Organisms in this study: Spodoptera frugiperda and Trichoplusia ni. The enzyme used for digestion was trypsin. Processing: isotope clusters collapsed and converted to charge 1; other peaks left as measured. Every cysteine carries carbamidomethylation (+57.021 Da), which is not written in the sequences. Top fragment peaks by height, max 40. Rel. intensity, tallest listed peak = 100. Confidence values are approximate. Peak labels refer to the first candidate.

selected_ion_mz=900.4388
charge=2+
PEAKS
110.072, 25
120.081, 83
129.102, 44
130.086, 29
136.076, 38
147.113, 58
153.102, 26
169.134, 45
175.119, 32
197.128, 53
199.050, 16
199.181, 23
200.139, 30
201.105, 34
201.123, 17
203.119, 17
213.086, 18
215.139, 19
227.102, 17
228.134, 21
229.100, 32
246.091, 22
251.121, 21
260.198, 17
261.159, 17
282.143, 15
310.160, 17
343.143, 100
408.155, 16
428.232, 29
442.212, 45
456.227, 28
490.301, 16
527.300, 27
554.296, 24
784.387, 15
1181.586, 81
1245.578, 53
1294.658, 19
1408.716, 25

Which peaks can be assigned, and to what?
- y1, 147.113
- y2, 260.198
- y4, 554.296
- y6, 784.387
- y10, 1245.578
- b2, 197.128
- b4, 442.212
- y1-H2O, 129.102
- y1-NH3, 130.086
- y4-CH4SO, 490.301
- y10-CH4SO, 1181.586
- y12-CH4SO, 1408.716
- b3-H2O, 310.160
- a2, 169.134
- int(PMN), 343.143
- int(PMNI), 456.227
- imm(F), 120.081

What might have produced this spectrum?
{"VPMNIGEQFTEM[+15.9949]FIK": "99%"}

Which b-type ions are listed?
b2 and b4.

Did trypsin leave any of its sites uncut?
Count: 0.

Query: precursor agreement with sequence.
The error is -0.2 ppm, given a calculated m/z of 900.4390.

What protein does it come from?
General vesicular transport factor p115 (LOC118271955, A0A9R0DN09, Spodoptera frugiperda), residues 108 to 122; the same sequence is also encoded elsewhere (other genes: 2).